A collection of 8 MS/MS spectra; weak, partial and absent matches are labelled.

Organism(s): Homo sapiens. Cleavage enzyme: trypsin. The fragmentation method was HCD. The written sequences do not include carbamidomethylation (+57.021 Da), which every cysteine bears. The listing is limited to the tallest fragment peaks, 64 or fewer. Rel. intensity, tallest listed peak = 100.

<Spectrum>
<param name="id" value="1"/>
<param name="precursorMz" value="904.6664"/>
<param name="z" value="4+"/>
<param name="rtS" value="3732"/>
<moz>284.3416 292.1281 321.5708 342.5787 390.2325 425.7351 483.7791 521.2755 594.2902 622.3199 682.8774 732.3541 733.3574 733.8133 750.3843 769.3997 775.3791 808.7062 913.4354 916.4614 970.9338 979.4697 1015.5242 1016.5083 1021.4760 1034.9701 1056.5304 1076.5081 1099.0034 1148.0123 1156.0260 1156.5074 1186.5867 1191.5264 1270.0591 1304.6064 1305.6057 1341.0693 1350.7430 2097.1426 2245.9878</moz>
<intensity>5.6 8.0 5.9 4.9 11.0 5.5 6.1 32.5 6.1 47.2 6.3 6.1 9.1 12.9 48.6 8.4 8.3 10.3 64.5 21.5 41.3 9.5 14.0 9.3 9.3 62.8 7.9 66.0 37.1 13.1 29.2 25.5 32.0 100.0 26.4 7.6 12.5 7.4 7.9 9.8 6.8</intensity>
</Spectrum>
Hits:
* AVAAAHTFFVGNPEHMEMQQNLDYYQTMSGVK picked at isotope +1 | probable, 85%
* something else | outside chance, 15%
Protein's organism: Homo sapiens
Peak labels: 292.1281 internal YQ | 390.2325 y4+ | 521.2755 b6+ | 622.3199 b7+ | 732.3541 y7-H2O+ | 733.3574 y7-NH3+ | 750.3843 y7+ | 769.3997 b8+ | 775.3791 b15++ | 808.7062 b22+++ | 913.4354 y8+ | 916.4614 b9+ | 970.9338 b18++ | 1015.5242 b10+ | 1034.9701 b19++ | 1076.5081 y9+ | 1099.0034 b20++ | 1156.0260 b21++ | 1186.5867 b12+ | 1191.5264 y10+ | 1270.0591 b23++ | 1304.6064 y11+ | 1305.6057 y11+ isotope | 1341.0693 y23-H2O++

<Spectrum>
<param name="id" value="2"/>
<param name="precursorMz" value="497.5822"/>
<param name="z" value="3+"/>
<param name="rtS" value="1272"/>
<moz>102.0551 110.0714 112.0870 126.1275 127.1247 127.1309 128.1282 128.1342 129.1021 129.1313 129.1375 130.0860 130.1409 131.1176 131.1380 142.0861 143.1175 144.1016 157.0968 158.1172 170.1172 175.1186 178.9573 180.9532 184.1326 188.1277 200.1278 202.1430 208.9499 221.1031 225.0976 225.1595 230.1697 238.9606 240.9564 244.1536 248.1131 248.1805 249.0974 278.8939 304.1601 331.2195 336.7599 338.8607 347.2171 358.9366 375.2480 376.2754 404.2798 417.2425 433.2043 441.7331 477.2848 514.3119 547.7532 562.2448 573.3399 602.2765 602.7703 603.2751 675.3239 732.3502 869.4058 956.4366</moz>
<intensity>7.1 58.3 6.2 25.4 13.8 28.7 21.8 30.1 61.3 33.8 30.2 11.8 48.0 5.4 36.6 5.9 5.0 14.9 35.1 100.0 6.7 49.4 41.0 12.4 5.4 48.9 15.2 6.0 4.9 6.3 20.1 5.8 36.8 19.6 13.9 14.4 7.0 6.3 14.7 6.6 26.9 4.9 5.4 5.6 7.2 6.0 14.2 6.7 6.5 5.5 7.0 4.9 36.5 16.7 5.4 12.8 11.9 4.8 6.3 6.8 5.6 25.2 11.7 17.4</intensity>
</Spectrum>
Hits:
* (carb)-ILQHSHGIEEER | secure, 99%
Error: -1.7 ppm | Protein's organism: Homo sapiens
Peak labels: 102.0551 E immonium | 110.0714 H immonium | 112.0870 R-NH3 immonium | 129.1021 a1+ | 157.0968 b1+ | 175.1186 y1+ | 304.1601 y2+ | 433.2043 y3+ | 562.2448 y4+ | 602.2765 y10-H2O++ | 602.7703 y10-NH3++ | 603.2751 y10-NH3++ isotope | 675.3239 y5+ | 732.3502 y6+ | 869.4058 y7+ | 956.4366 y8+

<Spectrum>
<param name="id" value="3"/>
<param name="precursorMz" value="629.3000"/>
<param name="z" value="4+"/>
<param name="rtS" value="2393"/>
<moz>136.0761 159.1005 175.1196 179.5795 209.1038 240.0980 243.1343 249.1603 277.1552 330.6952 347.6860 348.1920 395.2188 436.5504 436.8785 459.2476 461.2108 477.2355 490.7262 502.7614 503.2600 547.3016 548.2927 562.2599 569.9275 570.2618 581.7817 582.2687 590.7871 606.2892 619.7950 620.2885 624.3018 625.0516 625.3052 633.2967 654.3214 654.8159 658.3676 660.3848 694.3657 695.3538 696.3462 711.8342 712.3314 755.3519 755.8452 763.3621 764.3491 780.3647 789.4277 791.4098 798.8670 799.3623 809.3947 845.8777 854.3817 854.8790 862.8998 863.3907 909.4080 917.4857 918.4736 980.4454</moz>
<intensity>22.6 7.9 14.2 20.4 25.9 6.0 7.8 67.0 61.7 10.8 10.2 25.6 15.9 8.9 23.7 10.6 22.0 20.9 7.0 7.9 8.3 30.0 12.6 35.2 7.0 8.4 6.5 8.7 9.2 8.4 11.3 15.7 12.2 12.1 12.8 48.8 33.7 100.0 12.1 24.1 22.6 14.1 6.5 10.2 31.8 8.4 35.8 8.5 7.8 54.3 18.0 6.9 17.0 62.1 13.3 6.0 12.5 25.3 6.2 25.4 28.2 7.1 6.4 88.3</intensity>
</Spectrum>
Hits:
* AHPLQLEQSSDPSN(deam)SIDGPDHLR | secure, 99%
Error: -2.9 ppm | Protein's organism: Homo sapiens
Peak labels: 175.1196 y1+ | 209.1038 b2+ | 243.1343 internal LE | 330.6952 b6++ | 347.6860 y6++ | 395.2188 b7++ | 436.8785 y12+++ | 459.2476 b8++ | 502.7614 b9++ | 503.2600 b9++ isotope | 547.3016 b5+ | 606.2892 y11++ | 625.0516 parent-NH3++++ | 625.3052 parent-NH3++++ isotope | 654.8159 y12++ | 660.3848 b6+ | 694.3657 y6+ | 712.3314 y13++ | 755.8452 y14++ | 789.4277 b7+ | 799.3623 y15++ | 809.3947 y7+ | 854.3817 y16-H2O++ | 854.8790 y16-NH3++ | 863.3907 y16++ | 917.4857 b8+

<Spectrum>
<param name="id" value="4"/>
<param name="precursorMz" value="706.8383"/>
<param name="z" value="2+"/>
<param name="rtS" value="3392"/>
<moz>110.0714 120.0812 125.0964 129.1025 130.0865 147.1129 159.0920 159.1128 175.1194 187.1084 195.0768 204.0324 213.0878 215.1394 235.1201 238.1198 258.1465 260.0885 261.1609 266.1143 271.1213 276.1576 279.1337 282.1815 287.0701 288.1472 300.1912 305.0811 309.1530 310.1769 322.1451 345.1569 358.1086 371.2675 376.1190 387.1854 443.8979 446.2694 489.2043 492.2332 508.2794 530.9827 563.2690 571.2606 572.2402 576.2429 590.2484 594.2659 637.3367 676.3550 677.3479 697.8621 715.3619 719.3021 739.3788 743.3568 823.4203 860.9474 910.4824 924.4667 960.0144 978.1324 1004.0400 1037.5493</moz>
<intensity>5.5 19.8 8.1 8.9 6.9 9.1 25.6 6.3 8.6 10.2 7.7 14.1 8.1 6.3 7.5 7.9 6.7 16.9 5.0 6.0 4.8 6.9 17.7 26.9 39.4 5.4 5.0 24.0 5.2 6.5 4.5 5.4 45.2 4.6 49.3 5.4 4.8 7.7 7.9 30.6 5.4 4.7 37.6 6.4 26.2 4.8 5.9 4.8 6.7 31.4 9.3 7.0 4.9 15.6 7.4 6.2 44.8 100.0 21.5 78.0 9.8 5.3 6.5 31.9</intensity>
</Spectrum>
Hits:
* (carb)-CTALTFIASEEK | probable, 90%
Error: -2.3 ppm | Protein's organism: Homo sapiens
Peak labels: 120.0812 F immonium | 129.1025 y1-H2O+ | 130.0865 y1-NH3+ | 147.1129 y1+ | 258.1465 y2-H2O+ | 276.1576 y2+ | 387.1854 y3-H2O+ | 489.2043 b4+ | 492.2332 y4+ | 563.2690 y5+ | 572.2402 b5-H2O+ | 676.3550 y6+ | 823.4203 y7+ | 924.4667 y8+ | 1037.5493 y9+

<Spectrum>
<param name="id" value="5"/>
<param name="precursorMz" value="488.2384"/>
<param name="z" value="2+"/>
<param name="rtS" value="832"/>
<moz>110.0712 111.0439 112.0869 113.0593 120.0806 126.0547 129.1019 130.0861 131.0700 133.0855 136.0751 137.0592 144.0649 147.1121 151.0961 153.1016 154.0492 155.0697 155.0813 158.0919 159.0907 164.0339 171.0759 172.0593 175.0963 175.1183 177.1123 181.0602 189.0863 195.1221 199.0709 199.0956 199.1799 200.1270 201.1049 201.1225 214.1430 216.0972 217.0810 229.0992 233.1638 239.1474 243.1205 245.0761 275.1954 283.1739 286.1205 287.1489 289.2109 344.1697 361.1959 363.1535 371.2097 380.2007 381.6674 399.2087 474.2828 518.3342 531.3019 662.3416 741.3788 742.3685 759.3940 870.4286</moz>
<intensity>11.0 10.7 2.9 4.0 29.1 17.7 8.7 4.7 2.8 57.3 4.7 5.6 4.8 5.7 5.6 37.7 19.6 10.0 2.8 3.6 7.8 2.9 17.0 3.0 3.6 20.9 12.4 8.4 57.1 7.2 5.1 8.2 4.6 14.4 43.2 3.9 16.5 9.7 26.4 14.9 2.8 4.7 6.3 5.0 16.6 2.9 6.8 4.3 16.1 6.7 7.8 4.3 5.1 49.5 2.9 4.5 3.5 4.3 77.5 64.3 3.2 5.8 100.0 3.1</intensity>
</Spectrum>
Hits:
* SQ(deam)PMGLWR | secure, 99%
Error: -2.2 ppm | Protein's organism: Homo sapiens
Peak labels: 112.0869 R-NH3 immonium | 158.0919 y1-NH3+ | 159.0907 W immonium | 175.1183 y1+ | 189.0863 a2+ | 199.0709 b2-H2O+ | 201.1049 internal PM-CO | 217.0810 b2+ | 229.0992 internal PM | 286.1205 internal PMG | 344.1697 y2-NH3+ | 361.1959 y2+ | 380.2007 y6++ | 474.2828 y3+ | 531.3019 y4+ | 662.3416 y5+ | 742.3685 y6-NH3+ | 759.3940 y6+

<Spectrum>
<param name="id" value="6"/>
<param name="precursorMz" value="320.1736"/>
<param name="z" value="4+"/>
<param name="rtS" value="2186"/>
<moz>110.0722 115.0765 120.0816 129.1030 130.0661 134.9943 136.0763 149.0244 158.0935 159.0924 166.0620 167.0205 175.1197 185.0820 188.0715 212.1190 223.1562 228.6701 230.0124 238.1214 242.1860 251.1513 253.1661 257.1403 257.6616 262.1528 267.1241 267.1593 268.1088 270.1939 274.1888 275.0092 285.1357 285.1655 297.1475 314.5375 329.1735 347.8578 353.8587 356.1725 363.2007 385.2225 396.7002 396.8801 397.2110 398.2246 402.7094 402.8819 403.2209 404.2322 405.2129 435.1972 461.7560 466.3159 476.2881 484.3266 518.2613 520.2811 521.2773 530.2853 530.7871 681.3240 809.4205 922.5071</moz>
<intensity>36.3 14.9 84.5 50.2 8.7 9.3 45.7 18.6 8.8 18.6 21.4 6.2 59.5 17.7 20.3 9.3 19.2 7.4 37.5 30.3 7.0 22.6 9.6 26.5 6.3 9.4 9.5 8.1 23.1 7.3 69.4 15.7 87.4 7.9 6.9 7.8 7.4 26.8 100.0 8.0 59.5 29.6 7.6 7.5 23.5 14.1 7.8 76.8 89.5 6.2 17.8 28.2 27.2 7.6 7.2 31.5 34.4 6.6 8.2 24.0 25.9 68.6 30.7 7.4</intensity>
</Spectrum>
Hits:
* AFHLKYDEVR | secure, 99%
Error: +6.9 ppm | Protein's organism: Homo sapiens
Peak labels: 110.0722 H immonium | 120.0816 F immonium | 136.0763 Y immonium | 158.0935 y1-NH3+ | 175.1197 y1+ | 223.1562 internal HL-CO | 242.1860 internal LK | 251.1513 internal HL | 257.1403 internal FH-CO | 274.1888 y2+ | 285.1357 internal FH | 353.8587 y8+++ | 356.1725 b3+ | 385.2225 y3-H2O+ | 396.7002 y6-NH3++ | 402.8819 y9+++ | 405.2129 y6++ | 461.7560 y7++ | 518.2613 y4+ | 520.2811 internal LKYD | 521.2773 y8-H2O++ | 530.2853 y8++ | 530.7871 y8++ isotope | 681.3240 y5+ | 809.4205 y6+ | 922.5071 y7+

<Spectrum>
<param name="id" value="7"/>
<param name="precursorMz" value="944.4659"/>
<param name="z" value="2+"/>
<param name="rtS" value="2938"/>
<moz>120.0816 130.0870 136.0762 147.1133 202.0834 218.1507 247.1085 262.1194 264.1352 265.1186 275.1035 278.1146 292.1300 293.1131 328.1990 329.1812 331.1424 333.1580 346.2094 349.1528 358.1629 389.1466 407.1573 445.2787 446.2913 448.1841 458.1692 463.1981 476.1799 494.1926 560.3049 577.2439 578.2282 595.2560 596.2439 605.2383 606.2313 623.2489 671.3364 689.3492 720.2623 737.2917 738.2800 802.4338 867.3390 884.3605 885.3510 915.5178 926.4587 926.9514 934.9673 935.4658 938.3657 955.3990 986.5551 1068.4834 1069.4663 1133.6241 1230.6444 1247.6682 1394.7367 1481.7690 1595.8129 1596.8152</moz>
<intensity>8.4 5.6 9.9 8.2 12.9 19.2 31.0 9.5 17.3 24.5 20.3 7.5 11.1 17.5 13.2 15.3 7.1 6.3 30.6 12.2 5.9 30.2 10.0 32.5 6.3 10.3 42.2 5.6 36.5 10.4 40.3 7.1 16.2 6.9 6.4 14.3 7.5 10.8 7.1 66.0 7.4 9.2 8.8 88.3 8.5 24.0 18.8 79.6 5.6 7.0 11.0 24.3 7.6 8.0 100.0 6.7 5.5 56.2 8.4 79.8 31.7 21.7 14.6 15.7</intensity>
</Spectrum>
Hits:
* Q(deam)YNSFNFALLEDVQAK | probable, 95%
Error: +6.5 ppm | Protein's organism: Homo sapiens
Peak labels: 120.0816 F immonium | 130.0870 y1-NH3+ | 136.0762 Y immonium | 147.1133 y1+ | 202.0834 internal NS | 218.1507 y2+ | 262.1194 internal FN | 265.1186 a2+ | 275.1035 b2-H2O+ | 278.1146 internal YN | 293.1131 b2+ | 328.1990 y3-H2O+ | 329.1812 y3-NH3+ | 331.1424 internal NSF-H2O | 333.1580 internal NFA | 346.2094 y3+ | 349.1528 internal NSF | 358.1629 internal LED | 389.1466 b3-H2O+ | 407.1573 b3+ | 445.2787 y4+ | 463.1981 internal NSFN | 476.1799 b4-H2O+ | 494.1926 b4+ | 560.3049 y5+ | 623.2489 b5-H2O+ | 671.3364 y6-H2O+ | 689.3492 y6+ | 737.2917 b6-H2O+ | 738.2800 b6-NH3+ | 802.4338 y7+ | 884.3605 b7-H2O+ | 885.3510 b7-NH3+ | 915.5178 y8+ | 935.4658 parent-H2O++ | 955.3990 b8-H2O+ | 986.5551 y9+ | 1068.4834 b9-H2O+ | 1069.4663 b9-NH3+ | 1133.6241 y10+ | 1230.6444 y11-NH3+ | 1247.6682 y11+ | 1394.7367 y12+ | 1481.7690 y13+ | 1595.8129 y14+ | 1596.8152 y14+ isotope

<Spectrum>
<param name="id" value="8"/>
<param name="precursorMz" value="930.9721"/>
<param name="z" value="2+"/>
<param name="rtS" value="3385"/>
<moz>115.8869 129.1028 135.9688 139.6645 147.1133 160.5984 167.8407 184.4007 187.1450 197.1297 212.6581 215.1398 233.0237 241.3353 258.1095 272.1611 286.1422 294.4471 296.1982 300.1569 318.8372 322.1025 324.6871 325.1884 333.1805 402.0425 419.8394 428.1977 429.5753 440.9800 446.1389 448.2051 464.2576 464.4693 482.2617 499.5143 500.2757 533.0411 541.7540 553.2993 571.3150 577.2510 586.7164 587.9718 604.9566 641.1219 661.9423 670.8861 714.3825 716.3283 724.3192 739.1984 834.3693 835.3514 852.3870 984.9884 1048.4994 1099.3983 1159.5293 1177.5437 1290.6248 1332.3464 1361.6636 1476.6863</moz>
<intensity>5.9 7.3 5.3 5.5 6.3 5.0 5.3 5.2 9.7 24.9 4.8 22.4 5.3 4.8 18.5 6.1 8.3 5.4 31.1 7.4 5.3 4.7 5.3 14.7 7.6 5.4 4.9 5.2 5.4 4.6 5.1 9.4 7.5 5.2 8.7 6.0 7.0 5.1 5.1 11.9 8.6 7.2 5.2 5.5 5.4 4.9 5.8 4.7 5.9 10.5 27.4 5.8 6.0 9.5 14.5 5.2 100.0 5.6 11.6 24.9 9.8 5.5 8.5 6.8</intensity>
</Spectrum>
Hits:
* LTVADALEPVQFEDGQ(deam)K | uncertain, 55%
* LTVADALEPVQFEDGEK | uncertain, 45%
Peak labels, assuming the first: 129.1028 y1-H2O+ | 147.1133 y1+ | 187.1450 a2+ | 197.1297 b2-H2O+ | 215.1398 b2+ | 258.1095 internal ADA | 272.1611 internal TVA | 286.1422 internal VAD | 296.1982 b3-H2O+ | 300.1569 internal DAL | 325.1884 internal PVQ | 333.1805 y3+ | 448.2051 y4+ | 482.2617 b5-H2O+ | 500.2757 b5+ | 553.2993 b6-H2O+ | 571.3150 b6+ | 577.2510 y5+ | 716.3283 internal PVQFED | 724.3192 y6+ | 834.3693 y7-H2O+ | 835.3514 y7-NH3+ | 852.3870 y7+ | 1048.4994 y9+ | 1159.5293 y10-H2O+ | 1177.5437 y10+ | 1290.6248 y11+ | 1361.6636 y12+ | 1476.6863 y13+